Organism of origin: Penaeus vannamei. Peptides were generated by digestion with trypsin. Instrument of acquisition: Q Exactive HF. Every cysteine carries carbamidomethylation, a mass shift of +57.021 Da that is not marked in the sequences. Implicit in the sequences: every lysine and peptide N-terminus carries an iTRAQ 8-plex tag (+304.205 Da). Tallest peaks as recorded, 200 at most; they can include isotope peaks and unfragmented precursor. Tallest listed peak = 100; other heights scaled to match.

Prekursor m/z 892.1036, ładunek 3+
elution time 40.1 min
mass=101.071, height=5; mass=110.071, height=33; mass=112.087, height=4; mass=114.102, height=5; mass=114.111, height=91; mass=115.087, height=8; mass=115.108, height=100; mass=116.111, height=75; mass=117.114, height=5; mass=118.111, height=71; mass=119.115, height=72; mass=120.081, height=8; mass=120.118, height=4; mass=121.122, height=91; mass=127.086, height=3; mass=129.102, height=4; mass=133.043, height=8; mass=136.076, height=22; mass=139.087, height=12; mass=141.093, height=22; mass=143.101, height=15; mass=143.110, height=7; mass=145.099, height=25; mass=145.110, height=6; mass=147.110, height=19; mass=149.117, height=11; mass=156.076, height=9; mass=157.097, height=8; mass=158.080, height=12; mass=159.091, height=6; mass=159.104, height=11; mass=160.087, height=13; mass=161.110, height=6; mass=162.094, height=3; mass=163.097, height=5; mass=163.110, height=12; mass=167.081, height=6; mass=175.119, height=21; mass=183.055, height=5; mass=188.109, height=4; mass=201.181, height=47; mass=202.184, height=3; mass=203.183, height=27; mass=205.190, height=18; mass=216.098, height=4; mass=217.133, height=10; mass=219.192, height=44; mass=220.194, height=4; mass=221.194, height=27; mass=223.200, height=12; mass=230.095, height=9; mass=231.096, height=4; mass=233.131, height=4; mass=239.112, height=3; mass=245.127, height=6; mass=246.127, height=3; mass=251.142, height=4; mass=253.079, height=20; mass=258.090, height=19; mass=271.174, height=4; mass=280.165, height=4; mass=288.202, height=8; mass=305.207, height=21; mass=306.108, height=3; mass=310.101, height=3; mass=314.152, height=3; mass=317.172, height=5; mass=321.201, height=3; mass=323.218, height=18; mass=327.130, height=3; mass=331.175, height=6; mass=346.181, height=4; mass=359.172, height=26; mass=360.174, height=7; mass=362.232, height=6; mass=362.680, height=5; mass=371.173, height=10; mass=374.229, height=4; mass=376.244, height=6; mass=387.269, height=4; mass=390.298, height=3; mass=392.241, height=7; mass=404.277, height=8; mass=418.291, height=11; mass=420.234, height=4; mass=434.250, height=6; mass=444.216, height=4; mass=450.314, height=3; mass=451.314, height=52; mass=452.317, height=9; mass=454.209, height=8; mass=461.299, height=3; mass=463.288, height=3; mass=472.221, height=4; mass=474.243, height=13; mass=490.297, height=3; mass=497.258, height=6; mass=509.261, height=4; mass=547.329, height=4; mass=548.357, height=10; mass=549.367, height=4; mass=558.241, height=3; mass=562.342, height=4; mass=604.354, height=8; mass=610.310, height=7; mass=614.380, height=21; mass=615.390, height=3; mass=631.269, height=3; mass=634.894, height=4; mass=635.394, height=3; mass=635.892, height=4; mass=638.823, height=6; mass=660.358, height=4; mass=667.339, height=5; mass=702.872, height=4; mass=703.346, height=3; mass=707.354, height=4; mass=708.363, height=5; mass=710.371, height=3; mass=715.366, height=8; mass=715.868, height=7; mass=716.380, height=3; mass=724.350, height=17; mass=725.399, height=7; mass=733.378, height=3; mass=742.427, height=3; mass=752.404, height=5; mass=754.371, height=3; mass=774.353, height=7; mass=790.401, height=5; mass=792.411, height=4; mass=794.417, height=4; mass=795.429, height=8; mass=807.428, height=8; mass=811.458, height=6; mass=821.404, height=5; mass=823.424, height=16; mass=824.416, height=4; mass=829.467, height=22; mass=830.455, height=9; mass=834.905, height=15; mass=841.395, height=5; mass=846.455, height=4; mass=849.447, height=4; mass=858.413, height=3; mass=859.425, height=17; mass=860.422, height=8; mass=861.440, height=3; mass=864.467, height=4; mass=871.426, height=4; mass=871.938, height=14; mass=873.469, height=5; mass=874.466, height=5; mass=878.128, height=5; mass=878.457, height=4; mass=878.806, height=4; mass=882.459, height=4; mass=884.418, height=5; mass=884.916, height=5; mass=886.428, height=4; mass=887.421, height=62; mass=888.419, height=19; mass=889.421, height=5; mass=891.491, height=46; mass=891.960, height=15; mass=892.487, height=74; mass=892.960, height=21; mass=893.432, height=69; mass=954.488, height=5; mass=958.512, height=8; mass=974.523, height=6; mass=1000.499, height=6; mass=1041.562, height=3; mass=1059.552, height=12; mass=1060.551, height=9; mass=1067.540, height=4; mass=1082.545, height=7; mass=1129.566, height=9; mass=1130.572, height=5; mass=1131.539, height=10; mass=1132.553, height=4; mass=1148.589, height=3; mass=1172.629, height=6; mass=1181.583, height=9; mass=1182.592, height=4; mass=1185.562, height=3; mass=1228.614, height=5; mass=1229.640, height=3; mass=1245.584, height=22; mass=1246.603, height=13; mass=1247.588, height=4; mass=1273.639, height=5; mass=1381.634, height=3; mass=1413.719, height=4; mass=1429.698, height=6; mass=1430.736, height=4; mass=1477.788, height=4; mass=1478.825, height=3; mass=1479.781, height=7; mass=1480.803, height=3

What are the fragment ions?
y1 +K at 451.314, y2 +Y at 614.380, y3 +Q at 742.427, y4 +S at 829.467, y5 +E at 958.512, y6 +T at 1059.552, y7 +L at 1172.629, y9 +PC at 1429.698, y9 2+ at 715.366, b1 +S at 392.241, b3 +M[+15.9949]Q at 667.339, b4 +G at 724.350, b5 +Y at 887.421, b7 +PF at 1131.539, b8 +N at 1245.584, y3-NH3 at 725.399, y4-H2O at 811.458, y6-H2O at 1041.562, b4-CH4SO at 660.358, b5-CH4SO at 823.424, b7-CH4SO at 1067.540, b8-CH4SO at 1181.583, a5 at 859.425, p-NH3 3+ at 886.428, int(PFN) at 359.172, int(PCL) at 371.173, int(PCLT) at 472.221, imm(Q) at 101.071, imm(C(cam)) at 133.043, imm(Y) at 136.076, reporter at 114.102, reporter at 114.111, reporter at 115.108, reporter at 116.111, reporter at 117.114, reporter at 118.111, reporter at 119.115, reporter at 120.118, reporter at 121.122, int(PFN) isotope at 360.174, y1 isotope at 452.317, y9 2+ isotope at 715.868, a5 isotope at 860.422, b5 isotope at 888.419, b5 2nd isotope at 889.421, y6 isotope at 1060.551, b8-CH4SO isotope at 1182.592

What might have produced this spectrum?
SM[+15.9949]QGYPFNPCLTESQYK
Confidence in the match: confident, 99%

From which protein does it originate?
Arginine kinase Lit v 2 (B0FRF9), residues 130 to 146.

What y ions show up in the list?
y1, y2, y3, y4, y5, y6, y7 and y9.

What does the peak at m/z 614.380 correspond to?
The peak at m/z 614.380 is y2: the last 2 residues (YK), charge 1+.